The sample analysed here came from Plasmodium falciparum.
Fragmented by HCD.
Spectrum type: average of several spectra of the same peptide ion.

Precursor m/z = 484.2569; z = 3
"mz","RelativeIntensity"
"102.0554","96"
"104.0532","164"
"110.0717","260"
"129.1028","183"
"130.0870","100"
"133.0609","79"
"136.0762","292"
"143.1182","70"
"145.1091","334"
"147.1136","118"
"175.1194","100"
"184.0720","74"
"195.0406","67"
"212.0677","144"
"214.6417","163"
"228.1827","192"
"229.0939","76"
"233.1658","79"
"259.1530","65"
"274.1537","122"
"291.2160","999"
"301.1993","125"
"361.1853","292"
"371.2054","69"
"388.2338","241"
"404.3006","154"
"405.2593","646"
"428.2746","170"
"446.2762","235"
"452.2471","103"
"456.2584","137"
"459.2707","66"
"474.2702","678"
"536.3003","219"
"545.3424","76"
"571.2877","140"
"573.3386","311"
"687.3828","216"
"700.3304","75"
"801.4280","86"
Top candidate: [+144.1021]-ESIVNNNMNK[+144.1021] (firm, 99%)
Modifications: an iTRAQ 4-plex tag on the N-terminus and an iTRAQ 4-plex tag on K10 | Formula: C54[13C]6H103N17[15N]2O20S | Calculated mass: 1449.7489 Da | Share of listed intensity explained: 63% | Order not fixed by the main ion series: none
Labelled peaks: 291.2160 -> y1, 474.2702 -> b3, 405.2593 -> y2, 145.1091 -> intact tag, 573.3386 -> b4, 361.1853 -> b2, 388.2338 -> y2-NH3, 446.2762 -> a3, 536.3003 -> y3, 687.3828 -> b5, 104.0532 -> immonium M, 456.2584 -> b3-H2O, 274.1537 -> b1, 102.0554 -> immonium E, 801.4280 -> b6, 545.3424 -> a4, 229.0939 -> NN internal